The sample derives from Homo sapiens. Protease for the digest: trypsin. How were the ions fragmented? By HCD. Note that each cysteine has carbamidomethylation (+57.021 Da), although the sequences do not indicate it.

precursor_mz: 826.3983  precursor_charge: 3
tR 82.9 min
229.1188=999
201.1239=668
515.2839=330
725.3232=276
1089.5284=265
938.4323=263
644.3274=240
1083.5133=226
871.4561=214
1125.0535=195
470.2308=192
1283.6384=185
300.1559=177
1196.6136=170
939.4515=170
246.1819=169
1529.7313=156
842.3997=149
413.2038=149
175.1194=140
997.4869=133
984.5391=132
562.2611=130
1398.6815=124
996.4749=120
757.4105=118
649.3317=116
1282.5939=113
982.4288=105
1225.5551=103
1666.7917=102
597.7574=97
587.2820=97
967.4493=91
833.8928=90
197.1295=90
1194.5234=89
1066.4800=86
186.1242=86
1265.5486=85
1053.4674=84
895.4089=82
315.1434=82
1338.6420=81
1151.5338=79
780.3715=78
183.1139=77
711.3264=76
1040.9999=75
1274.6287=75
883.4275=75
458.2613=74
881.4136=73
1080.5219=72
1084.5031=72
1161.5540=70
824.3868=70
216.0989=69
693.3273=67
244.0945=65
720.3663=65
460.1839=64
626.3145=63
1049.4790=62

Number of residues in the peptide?
The peptide is 23 residues long.

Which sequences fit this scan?
VEAPSLDVHMDSPDINIEGPDVK - 0.99

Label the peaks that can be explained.
201.1239 (a2) | 229.1188 (b2) | 246.1819 (y2) | 300.1559 (b3) | 413.2038 (int(PSLD)) | 458.2613 (y4) | 515.2839 (y5) | 626.3145 (y6-H2O) | 644.3274 (y6) | 649.3317 (int(PSLDVH)) | 757.4105 (y7) | 833.8928 (y15(2+)) | 871.4561 (y8) | 883.4275 (y16(2+)) | 984.5391 (y9) | 997.4869 (y18(2+)) | 1040.9999 (y19(2+)) | 1080.5219 (y20-H2O(2+)) | 1089.5284 (y20(2+)) | 1125.0535 (y21(2+)) | 1196.6136 (y11) | 1283.6384 (y12) | 1398.6815 (y13) | 1529.7313 (y14) | 1666.7917 (y15)

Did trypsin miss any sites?
None were missed.